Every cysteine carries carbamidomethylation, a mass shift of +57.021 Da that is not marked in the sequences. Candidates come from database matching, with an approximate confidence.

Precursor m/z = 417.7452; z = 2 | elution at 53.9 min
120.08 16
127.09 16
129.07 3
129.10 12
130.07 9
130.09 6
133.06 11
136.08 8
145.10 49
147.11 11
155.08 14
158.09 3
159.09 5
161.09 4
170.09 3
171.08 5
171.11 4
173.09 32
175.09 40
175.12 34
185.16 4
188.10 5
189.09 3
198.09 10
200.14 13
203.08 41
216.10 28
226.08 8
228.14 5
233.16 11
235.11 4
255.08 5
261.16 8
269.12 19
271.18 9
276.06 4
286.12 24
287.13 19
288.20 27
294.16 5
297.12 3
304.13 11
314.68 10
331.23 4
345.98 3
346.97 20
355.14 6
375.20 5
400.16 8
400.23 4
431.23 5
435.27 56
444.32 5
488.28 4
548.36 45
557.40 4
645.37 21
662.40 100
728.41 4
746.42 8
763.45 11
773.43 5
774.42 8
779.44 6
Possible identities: {"ATNLFIR": "very high"}
Mods: none
Elemental formula: C38H63N11O10
Monoisotopic mass: 833.4759 Da
Error: -0.1 ppm
Intensity explained: 62%
Cleavages seen: 6 of 6
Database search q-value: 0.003
Neutral mass: 833.476 Da
Specificity: one end was not made by the enzyme
Fragment assignments:
120.08 16 imm. F
127.09 16 none
129.07 3 none
129.10 12 none
130.07 9 none
130.09 6 none
133.06 11 none
136.08 8 none
145.10 49 a2+
147.11 11 none
155.08 14 b2-H2O+
158.09 3 y1-NH3+
159.09 5 none
161.09 4 none
170.09 3 none
171.08 5 none
171.11 4 none
173.09 32 b2+
175.09 40 none
175.12 34 y1+
185.16 4 none
188.10 5 internal TN-CO
189.09 3 none
198.09 10 internal TN-H2O
200.14 13 internal NL-CO
203.08 41 none
216.10 28 internal TN
226.08 8 none
228.14 5 internal NL
233.16 11 internal LF-CO
235.11 4 none
255.08 5 none
261.16 8 internal LF
269.12 19 b3-H2O+
271.18 9 y2-NH3+
276.06 4 none
286.12 24 none
287.13 19 b3+
288.20 27 y2+
294.16 5 none
297.12 3 none
304.13 11 none
314.68 10 none
331.23 4 none
345.98 3 none
346.97 20 none
355.14 6 none
375.20 5 internal NLF
400.16 8 none
400.23 4 none
431.23 5 none
435.27 56 y3+
444.32 5 none
488.28 4 internal NLFI
548.36 45 y4+
557.40 4 none
645.37 21 y5-NH3+
662.40 100 y5+
728.41 4 none
746.42 8 y6-NH3+
763.45 11 y6+
773.43 5 none
774.42 8 none
779.44 6 none

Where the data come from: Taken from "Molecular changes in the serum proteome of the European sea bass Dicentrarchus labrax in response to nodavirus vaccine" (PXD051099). The sample originates from Dicentrarchus labrax. Sample details: material: blood serum. Peptides were generated by digestion with trypsin. The instrument in this experiment was Orbitrap Exploris 480.